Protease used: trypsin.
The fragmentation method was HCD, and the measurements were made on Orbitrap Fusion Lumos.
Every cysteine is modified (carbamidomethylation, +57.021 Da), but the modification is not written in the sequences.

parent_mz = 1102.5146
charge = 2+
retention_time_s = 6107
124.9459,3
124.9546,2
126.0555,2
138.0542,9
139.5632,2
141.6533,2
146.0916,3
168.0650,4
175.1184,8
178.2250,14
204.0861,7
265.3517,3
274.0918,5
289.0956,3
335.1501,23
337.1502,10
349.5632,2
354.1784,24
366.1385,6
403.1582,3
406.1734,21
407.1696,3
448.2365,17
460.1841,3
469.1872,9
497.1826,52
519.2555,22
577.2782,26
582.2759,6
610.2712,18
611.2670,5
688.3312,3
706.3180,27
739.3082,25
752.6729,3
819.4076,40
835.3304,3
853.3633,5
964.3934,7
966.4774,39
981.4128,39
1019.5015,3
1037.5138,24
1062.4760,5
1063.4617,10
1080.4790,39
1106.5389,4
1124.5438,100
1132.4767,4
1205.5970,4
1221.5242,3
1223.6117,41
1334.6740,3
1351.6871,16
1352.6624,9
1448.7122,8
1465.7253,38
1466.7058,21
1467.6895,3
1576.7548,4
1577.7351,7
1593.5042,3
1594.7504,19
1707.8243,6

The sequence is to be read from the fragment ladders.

The precursor appears at m/z 1102.5146 with charge 2+; its neutral mass is 2203.015 Da.

y ions in order from the C-terminus, measured from water plus a proton (19.018):
y1 175.1184: +156.1006 = R
y2 335.1501: +160.0317 = C(+57.02)
y3 448.2365: +113.0864 = L/I
y4 577.2782: +129.0417 = E
y5 706.3180: +129.0398 = E
y6 819.4076: +113.0896 = L/I
y7 966.4774: +147.0698 = F
y8 1037.5138: +71.0364 = A
y9 1124.5438: +87.0300 = S
y10 1223.6117: +99.0679 = V
y11 1351.6871: +128.0754 = Q
y12 1465.7253: +114.0382 = N
y13 1594.7504: +129.0251 = E
y14 1707.8243: +113.0739 = L/I
From the final y ion to the whole peptide (MH+): 496.20 = a gap of unknown composition

Reading from the N-terminal end, the b series starts at a proton (1.007):
b(n) 337.1502: +336.1429 = a gap of unknown composition
b(n) 497.1826: +160.0324 = C(+57.02)
b(n) 610.2712: +113.0886 = L/I
b(n) 739.3082: +129.0370 = E
b(n) 853.3633: +114.0551 = N
b(n) 981.4128: +128.0495 = Q
b(n) 1080.4790: +99.0662 = V

Partial sequence: <336.1429>CLENQVSAFLEELCR. Leu and Ile weigh the same, so both are written L.

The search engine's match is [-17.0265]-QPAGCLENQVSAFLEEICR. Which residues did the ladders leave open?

Gap 336.1429 -> [-17.0265]-QPAG (336.143)
Peptide mass: 2203.004 Da (calculated).

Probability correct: 99%
Labelled peaks: y_1 (175.1184), internal AGC (289.0956), y_2 (335.1501), b_4 (337.1502), y_3 (448.2365), internal GCLE (460.1841), a_5 (469.1872), b_5 (497.1826), y_4 (577.2782), a_6 (582.2759), b_6 (610.2712), y_5 (706.3180), b_7 (739.3082), y_6 (819.4076), b_8-H2O (835.3304), b_8 (853.3633), b_9-NH3 (964.3934), y_7 (966.4774), b_9 (981.4128), y_8-H2O (1019.5015), y_8 (1037.5138), b_10-H2O (1062.4760), b_10-NH3 (1063.4617), b_10 (1080.4790), y_9-H2O (1106.5389), y_9 (1124.5438), y_10-H2O (1205.5970), b_12-NH3 (1221.5242), y_10 (1223.6117), y_11 (1351.6871), y_12-NH3 (1448.7122), y_12 (1465.7253), y_13-H2O (1576.7548), y_13-NH3 (1577.7351), y_13 (1594.7504), y_14 (1707.8243)